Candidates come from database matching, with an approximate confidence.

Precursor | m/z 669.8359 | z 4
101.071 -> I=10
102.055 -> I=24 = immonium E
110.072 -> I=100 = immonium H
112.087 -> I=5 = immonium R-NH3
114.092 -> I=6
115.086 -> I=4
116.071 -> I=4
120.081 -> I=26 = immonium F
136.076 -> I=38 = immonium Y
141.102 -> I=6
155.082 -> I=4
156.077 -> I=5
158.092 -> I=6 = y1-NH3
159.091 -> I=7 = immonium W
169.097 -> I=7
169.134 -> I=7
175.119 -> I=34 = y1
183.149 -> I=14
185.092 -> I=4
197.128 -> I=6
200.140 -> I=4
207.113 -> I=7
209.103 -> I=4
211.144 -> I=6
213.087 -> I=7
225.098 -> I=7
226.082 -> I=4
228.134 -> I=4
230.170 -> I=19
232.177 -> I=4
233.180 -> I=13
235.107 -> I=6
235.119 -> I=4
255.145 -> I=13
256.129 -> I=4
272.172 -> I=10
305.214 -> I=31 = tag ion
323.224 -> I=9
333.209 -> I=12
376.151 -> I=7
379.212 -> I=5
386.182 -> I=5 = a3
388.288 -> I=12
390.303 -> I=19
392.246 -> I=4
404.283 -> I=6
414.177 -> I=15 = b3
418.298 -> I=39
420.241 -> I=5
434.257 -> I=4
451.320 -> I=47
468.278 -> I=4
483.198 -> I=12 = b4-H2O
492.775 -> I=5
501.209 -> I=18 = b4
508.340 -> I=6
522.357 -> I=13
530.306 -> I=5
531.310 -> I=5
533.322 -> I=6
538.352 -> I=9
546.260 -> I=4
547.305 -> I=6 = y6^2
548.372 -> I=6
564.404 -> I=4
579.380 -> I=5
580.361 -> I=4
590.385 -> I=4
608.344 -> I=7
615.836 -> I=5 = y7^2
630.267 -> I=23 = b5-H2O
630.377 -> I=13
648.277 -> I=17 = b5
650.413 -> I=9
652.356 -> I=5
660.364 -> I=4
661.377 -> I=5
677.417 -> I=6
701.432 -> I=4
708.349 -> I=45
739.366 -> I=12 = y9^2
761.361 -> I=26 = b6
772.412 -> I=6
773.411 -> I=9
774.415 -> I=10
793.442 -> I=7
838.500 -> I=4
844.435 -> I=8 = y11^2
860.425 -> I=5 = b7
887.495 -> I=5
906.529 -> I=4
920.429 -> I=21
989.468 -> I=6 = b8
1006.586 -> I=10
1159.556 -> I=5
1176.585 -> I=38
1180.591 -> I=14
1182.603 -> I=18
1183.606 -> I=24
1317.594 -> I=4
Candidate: (+42.01)-AYHSFLVEPISC(+57.02)HAWNK(+304.21)DR
Match probability: 99%
Other candidates: none found
Error: -3.5 ppm
Bonds covered: 10 of 18
Protein: Actin-related protein 2/3 complex subunit 1B (ARPC1B, O15143)
Residues: 2-20
Organism: Homo sapiens
Residues the ladder does not order: A1-H3, P9-I10, S11-C12, A14-D18

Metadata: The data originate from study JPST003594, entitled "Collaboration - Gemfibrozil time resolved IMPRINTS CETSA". Sample: Homo sapiens. Experimental condition: strain: PC3; fraction: 12. The peptides come from proteins digested with trypsin. Acquisition: HCD on Q Exactive.